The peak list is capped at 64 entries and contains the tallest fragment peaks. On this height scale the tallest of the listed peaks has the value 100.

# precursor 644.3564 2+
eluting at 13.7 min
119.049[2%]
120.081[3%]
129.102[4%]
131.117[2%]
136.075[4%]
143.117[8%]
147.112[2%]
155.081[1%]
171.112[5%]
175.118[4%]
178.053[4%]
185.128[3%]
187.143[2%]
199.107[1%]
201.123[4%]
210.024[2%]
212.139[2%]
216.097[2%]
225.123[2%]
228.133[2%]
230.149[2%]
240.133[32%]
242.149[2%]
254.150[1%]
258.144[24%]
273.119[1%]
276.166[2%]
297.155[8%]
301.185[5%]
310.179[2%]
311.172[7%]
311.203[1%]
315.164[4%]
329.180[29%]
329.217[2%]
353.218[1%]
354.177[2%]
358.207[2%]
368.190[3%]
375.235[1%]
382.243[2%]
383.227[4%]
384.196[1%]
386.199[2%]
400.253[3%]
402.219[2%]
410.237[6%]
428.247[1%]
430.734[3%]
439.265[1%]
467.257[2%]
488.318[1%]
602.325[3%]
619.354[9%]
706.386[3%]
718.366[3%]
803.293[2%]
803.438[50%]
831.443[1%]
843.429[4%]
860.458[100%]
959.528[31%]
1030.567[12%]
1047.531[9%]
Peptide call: GSIAVGPSPFVTR
Probability: 99%
Calculated mass: 1286.6983 Da | Precursor mass error: -0.0 ppm | Share of listed intensity explained: 82% | Cleavages seen: 9 of 12 | Source protein: Actin-binding protein F (abpF, Q54ET6) | Residues: 1674-1686 | Protein's organism: Dictyostelium discoideum | Neutral mass: 1286.698 Da | Order taken from the database: G1-I3, P9-F10
Marked peaks: 120.081 (imm(F)) | 143.117 (AV-CO internal) | 155.081 (GP internal) | 171.112 (AV internal) | 175.118 (y1) | 185.128 (IA internal) | 201.123 (SI internal) | 228.133 (AVG internal) | 230.149 (a3) | 240.133 (b3-H2O) | 254.150 (VGP internal) | 258.144 (b3) | 276.166 (y2) | 301.185 (a4) | 311.172 (b4-H2O) | 329.180 (b4) | 358.207 (y3-NH3) | 375.235 (y3) | 400.253 (a5) | 402.219 (y7++) | 410.237 (b5-H2O) | 428.247 (b5) | 430.734 (y8++) | 467.257 (b6-H2O) | 602.325 (y5-NH3) | 619.354 (y5) | 706.386 (y6) | 803.438 (y7) | 843.429 (y8-NH3) | 860.458 (y8) | 959.528 (y9) | 1030.567 (y10)

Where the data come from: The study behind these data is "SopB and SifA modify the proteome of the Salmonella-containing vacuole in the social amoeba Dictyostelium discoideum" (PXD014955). Species listed for the study: Dictyostelium discoideum and Salmonella enterica subsp. enterica serovar Typhimurium str. 14028S. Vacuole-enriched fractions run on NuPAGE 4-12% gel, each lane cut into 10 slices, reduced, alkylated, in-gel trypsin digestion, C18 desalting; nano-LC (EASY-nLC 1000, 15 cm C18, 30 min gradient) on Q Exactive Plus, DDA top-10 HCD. The sample: fraction: gel slice 1. enzyme=trypsin. Acquired with HCD fragmentation.